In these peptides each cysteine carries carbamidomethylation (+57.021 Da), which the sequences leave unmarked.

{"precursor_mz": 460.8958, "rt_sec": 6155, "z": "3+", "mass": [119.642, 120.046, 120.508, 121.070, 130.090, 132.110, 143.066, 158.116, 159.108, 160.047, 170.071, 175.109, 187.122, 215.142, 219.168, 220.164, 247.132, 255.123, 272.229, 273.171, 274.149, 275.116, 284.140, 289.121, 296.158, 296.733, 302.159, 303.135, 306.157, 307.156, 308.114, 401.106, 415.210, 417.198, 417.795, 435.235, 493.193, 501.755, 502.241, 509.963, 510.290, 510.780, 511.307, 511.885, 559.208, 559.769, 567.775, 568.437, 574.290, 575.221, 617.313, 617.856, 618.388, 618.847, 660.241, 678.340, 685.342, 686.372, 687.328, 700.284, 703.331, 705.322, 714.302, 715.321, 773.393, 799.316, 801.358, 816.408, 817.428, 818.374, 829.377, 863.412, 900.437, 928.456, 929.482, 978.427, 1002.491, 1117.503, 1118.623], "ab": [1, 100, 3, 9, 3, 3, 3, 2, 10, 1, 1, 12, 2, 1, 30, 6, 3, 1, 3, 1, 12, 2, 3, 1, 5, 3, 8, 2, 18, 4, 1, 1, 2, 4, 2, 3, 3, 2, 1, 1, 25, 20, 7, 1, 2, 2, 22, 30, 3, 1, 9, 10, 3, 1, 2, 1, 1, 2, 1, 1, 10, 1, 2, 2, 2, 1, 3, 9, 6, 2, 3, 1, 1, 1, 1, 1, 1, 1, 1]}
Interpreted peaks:
* 306.157 = y2
* 296.158 = y4(2+)
* 567.775 = y8(2+)
* 617.313 = y9(2+)
* 417.198 = y3-18
* 574.290 = y4-17
* 703.331 = y5-17
* 816.408 = y6-17
* 1002.491 = y7-17
* 501.755 = y7-17(2+)
* 1117.503 = y8-17
* 928.456 = b7-18
* 929.482 = b7-17
* 307.156 = y2 13C
Sequence: FVDWIEREMR
Match confidence: 90%
Molecular formula: C62H93N17O17S | Monoisotopic mass: 1379.6656 Da | Protein: Plasminogen (Plg, P20918) | Protein positions: 801-810 | Organism: Mus musculus | Order taken from the database: D3-E6, R7-E8, M9-R10

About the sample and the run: Organism(s): Mus musculus. The proteins underwent trypsin digestion.